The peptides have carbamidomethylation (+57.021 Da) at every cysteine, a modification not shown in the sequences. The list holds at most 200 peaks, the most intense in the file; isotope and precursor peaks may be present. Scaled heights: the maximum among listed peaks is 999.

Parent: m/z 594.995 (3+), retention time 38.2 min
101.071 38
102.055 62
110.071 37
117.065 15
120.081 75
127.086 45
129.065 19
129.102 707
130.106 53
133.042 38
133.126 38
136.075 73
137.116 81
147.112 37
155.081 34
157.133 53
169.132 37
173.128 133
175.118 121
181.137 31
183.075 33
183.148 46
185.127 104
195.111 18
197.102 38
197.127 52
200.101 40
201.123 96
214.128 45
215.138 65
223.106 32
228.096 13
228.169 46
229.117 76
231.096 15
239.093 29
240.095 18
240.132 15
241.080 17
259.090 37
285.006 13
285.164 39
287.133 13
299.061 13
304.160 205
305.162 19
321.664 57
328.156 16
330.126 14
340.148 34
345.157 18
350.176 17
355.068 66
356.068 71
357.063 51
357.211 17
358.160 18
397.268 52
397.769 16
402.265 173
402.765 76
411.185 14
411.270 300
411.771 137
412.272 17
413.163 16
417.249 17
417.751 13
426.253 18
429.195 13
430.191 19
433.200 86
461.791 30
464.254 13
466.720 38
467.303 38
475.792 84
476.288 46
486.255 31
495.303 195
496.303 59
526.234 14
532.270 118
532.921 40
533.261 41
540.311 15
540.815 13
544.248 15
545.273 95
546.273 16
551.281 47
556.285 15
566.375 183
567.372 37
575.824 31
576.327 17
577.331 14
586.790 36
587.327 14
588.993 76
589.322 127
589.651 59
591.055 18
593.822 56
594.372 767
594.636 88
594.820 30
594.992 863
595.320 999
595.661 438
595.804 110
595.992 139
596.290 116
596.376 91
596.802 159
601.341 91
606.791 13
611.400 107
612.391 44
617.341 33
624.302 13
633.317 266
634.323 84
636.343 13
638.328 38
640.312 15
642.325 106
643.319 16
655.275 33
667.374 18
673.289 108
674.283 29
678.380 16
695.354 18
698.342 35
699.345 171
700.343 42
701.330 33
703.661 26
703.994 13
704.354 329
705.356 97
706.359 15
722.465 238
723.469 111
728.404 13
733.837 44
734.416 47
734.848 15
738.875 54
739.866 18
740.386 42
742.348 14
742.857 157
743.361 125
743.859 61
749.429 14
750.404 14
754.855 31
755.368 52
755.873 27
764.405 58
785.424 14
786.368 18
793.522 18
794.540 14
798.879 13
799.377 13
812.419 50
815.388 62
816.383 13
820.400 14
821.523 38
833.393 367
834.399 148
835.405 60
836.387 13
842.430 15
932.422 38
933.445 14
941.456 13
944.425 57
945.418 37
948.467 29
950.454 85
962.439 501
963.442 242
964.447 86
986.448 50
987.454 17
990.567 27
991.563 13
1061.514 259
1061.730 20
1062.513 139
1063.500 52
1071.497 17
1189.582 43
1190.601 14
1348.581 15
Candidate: GRAPLVKVEEATVEER (0.99)
Modified residues: none; Intensity explained: 44%; Backbone bonds with an ion: 12 of 15; From protein: Ensconsin (MAP7, Q14244); Protein positions: 400-415; Observed mass: 1781.963 Da
Fragment ions: 175.118 [y1], 304.160 [y2], 433.200 [y3], 532.270 [y4], 633.317 [y5], 704.354 [y6], 833.393 [y7], 962.439 [y8], 1061.514 [y9], 785.424 [y14^2], 214.128 [b2], 285.164 [b3], 495.303 [b5], 722.465 [b7], 821.523 [b8], 411.270 [b8^2], 475.792 [b9^2], 540.311 [b10^2], 575.824 [b11^2], 287.133 [y2-NH3], 815.388 [y7-H2O], 944.425 [y8-H2O], 586.790 [y10-NH3^2], 197.102 [b2-NH3], 402.265 [b8-H2O^2], 617.341 [b12-H2O^2], 667.374 [b13-NH3^2], 588.993 [precursor-H2O^3], 589.322 [precursor-NH3^3], 594.992 [precursor^3], 173.128 [TV-CO internal], 201.123 [TV internal], 228.169 [VK internal], 229.117 [VE internal], 231.096 [EE-CO internal], 241.080 [EE-H2O internal], 259.090 [EE internal], 330.126 [EEA internal], 340.148 [VEE-H2O internal], 357.211 [KVE internal], 358.160 [VEE internal], 429.195 [VEEA internal], 486.255 [KVEE internal], 102.055 [Imm-E], 305.162 [y2 isotope], 402.765 [b8-H2O^2 isotope], 411.771 [b8^2 isotope], 412.272 [b8^2 2nd isotope], 496.303 [b5 isotope], 540.815 [b10^2 isotope], 576.327 [b11^2 isotope], 634.323 [y5 isotope], 705.356 [y6 isotope], 706.359 [y6 2nd isotope], 723.469 [b7 isotope], 834.399 [y7 isotope], 835.405 [y7 2nd isotope], 963.442 [y8 isotope], 964.447 [y8 2nd isotope], 1062.513 [y9 isotope]

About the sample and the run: The origin of the sample is Homo sapiens. Sample details: extract: whole proteome; method: triplex SILAC (light/medium/heavy), basic reversed-phase fractionation, Q Exactive; silac mix: light lenalidomide 1 uM, medium lenalidomide 10 uM, heavy DMSO; fraction: 14. Protease for the digest: trypsin. Acquired with HCD fragmentation.